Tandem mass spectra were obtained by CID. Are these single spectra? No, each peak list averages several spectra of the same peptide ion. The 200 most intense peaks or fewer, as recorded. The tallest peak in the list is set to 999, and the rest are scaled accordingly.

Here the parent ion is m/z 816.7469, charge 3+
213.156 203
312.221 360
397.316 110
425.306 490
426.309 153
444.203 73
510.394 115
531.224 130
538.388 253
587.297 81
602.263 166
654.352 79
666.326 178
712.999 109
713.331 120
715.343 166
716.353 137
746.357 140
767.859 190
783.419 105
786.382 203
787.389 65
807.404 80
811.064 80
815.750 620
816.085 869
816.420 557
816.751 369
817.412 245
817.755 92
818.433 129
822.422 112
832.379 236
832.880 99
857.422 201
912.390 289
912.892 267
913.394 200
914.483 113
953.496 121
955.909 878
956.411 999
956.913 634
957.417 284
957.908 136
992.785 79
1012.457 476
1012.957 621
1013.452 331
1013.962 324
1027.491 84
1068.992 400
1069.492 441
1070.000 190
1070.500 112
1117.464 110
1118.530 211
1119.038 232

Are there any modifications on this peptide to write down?
Yes, the following: carbamidomethylation on C7 and carbamidomethylation on C22.

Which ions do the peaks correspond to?
y3 +HC[+57.0215]K: 444.203
y4 +S: 531.224
y5 +A: 602.263
y6 +I: 715.343
y7 +A: 786.382
y8 +A: 857.422
y15^2+: 767.859
y16^2+ +E: 832.379
y17^2+ +C[+57.0215]: 912.390
y18^2+ +S: 955.909
y19^2+ +I: 1012.457
y20^2+ +L: 1068.992
y20^3+: 712.999
y21^2+ +V: 1118.530
b2 +VL: 213.156
b3 +V: 312.221
b4 +L: 425.306
b5 +I: 538.388
b8 +SC[+57.0215]E: 914.483
b9-H2O: 953.496
a4: 397.316
a5: 510.394
parent-NH3^3+: 811.064
b4 M+1: 426.309
y20^3+ M+1: 713.331
y6 M+1: 716.353
y7 M+1: 787.389
y16^2+ M+1: 832.880
y17^2+ M+1: 912.892
y17^2+ M+2: 913.394
y18^2+ M+1: 956.411
y18^2+ M+2: 956.913
y18^2+ M+3: 957.417
y19^2+ M+1: 1012.957
y19^2+ M+2: 1013.452
y19^2+ M+3: 1013.962
y20^2+ M+1: 1069.492
y20^2+ M+2: 1070.000
y20^2+ M+3: 1070.500
y21^2+ M+1: 1119.038

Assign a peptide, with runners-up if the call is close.
VLVLISC[+57.0215]EGFSTDGLAAIASHC[+57.0215]K
Confidence: confident
Other candidates: none in contention